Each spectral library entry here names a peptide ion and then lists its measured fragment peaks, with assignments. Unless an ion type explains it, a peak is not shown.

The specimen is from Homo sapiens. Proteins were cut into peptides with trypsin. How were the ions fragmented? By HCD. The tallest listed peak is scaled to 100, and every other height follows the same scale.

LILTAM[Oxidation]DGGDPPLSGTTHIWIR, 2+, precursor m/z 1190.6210
175.1185	6	y1
227.1761	2	b2
288.2022	3	y2
441.3092	2	b4
474.2836	12	y3
587.3651	3	y4
659.3776	3	b6
689.3876	9	y12++
724.4297	3	y5
774.4077	10	b7
983.5421	4	y8
985.4634	2	b10-H2O
1003.4727	76	b10
1020.9989	4	y19++
1070.5791	4	y9
1158.6205	51	precursor-CH4SO++
1181.6208	11	precursor-H2O++
1377.7607	100	y12
1606.8186	11	y15
1906.9694	3	b19
How sure: 99%

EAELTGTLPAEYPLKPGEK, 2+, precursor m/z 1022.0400
129.1034	2	y1-H2O
183.0782	4	b2-H2O
201.0889	4	b2
243.1363	1	int. EL
284.1275	4	int. PGE
302.1356	2	a3
312.1203	3	b3-H2O
330.1311	16	b3
339.2415	13	int. PLK
373.2097	2	int. LTGT
412.2244	2	y4-H2O
415.2218	3	a4
425.2077	2	b4-H2O
430.2325	44	y4
443.2170	6	b4
461.2045	3	int. PAEY
526.2553	11	b5-H2O
544.2646	9	b5
558.3311	8	y5
601.2859	3	b6
614.8375	7	y11++
671.3486	3	int. PAEYPL
684.3246	16	b7-H2O
702.3364	10	b7
768.4680	24	y7
787.4302	2	a8
797.4097	18	b8-H2O
815.4161	7	b8
931.5312	11	y8
1013.0348	15	precursor-H2O++
1060.5684	3	y9
1131.6056	4	y10
1228.6700	100	y11
1257.6077	3	b12-H2O
1341.7521	17	y12
1442.8126	7	y13
1499.8081	20	y14
1600.8663	13	y15
How sure: 99%

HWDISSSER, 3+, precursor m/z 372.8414
102.0556	23	E immonium
110.0718	100	H immonium
158.0935	10	y1-NH3
175.1198	62	y1
296.1508	9	a2
304.1644	11	y2
324.1458	57	b2
391.1941	37	y3
421.1632	51	b3-H2O
439.1729	81	b3
478.2257	100	y4
547.2511	11	y5-H2O
552.2568	46	b4
565.2571	39	y5
How sure: 99%

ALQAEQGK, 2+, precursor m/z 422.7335
129.1039	4	y1-H2O
157.1353	100	a2
185.1301	32	b2
204.1364	18	y2
313.1895	8	b3
314.1845	10	y3-H2O
315.1692	18	y3-NH3
321.6666	63	y6-H2O++
329.1491	9	int. QAE
330.6717	8	y6++
332.1965	26	y3
443.2272	9	y4-H2O
461.2431	10	y4
532.2784	88	y5
642.3258	25	y6-H2O
643.3117	95	y6-NH3
660.3395	72	y6
How sure: 99%